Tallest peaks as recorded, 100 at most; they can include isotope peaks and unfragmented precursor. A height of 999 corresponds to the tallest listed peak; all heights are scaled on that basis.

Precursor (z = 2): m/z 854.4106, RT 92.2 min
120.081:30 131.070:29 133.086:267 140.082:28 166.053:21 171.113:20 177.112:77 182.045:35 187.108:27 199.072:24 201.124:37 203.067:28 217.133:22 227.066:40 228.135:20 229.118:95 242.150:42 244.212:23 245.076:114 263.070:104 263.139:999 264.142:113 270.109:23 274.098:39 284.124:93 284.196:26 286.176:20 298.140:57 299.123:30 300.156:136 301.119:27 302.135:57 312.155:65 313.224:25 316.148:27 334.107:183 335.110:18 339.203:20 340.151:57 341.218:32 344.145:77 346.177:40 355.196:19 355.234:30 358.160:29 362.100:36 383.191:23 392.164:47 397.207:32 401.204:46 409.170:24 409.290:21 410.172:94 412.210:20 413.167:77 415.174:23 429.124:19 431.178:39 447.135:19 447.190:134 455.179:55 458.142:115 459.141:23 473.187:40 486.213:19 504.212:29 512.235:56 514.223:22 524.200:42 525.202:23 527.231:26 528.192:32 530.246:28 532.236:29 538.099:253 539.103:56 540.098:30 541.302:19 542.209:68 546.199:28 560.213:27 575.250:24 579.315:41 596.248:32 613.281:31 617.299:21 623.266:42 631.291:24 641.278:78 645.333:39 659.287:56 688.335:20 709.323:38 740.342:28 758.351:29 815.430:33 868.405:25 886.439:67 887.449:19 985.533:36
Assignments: 263.14 = y2 | 334.11 = internal ADM(ox) | 300.16 = internal IAD | 447.19 = internal IADM(ox) | 245.08 = b2 | 264.14 = y2 M+1 | 410.17 = y3 | 284.12 = internal DSV-H2O | 641.28 = b6-H2O | 344.15 = internal DID | 542.21 = b5-H2O | 340.15 = b3-H2O | 298.14 = internal IDS-H2O | 302.14 = internal DSV | 659.29 = b6 | 455.18 = b4-H2O | 392.16 = y3-H2O | 401.20 = internal DSVV | 242.15 = internal AGI | 346.18 = y3-CH4SO | 227.07 = b2-H2O | 473.19 = b4 | 431.18 = internal DIDS | 709.32 = y6 | 985.53 = y10-CH4SO | 815.43 = y8-CH4SO | 341.22 = internal VAGI | 355.23 = internal AGII | 120.08 = F immonium | 358.16 = b3 | 532.24 = y5-CH4SO | 758.35 = b7 | 740.34 = b7-H2O | 316.15 = internal IDS | 560.21 = b5 | 284.20 = internal GII | 868.41 = b9-H2O | 631.29 = a6 | 228.14 = internal VAG | 286.18 = internal SVV | 335.11 = internal ADM(ox) M+1
Possible peptides:
1) EDIDSVVAGIIADM(ox)PF (99%)
Mods: oxidation on M14 | Formula: C75H118N16O27S | Calculated monoisotopic mass: 1706.8073 Da | Error: -0.4 ppm | Matched intensity: 56% | Neutral mass: 1706.807 Da | Residues the ladder does not order: E1-D2, A8-I10, I11-D13, P15-F16

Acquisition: Photoaffinity probe (7.5 µM) labelling with UV crosslinking, then click chemistry to biotin-TAMRA. Streptavidin enrichment with on-bead trypsin/Lys-C digestion, or in-gel digestion. Nano-LC on a 50 cm C18 column, DDA on Q Exactive Plus/HF. Proteins were proteolysed with trypsin.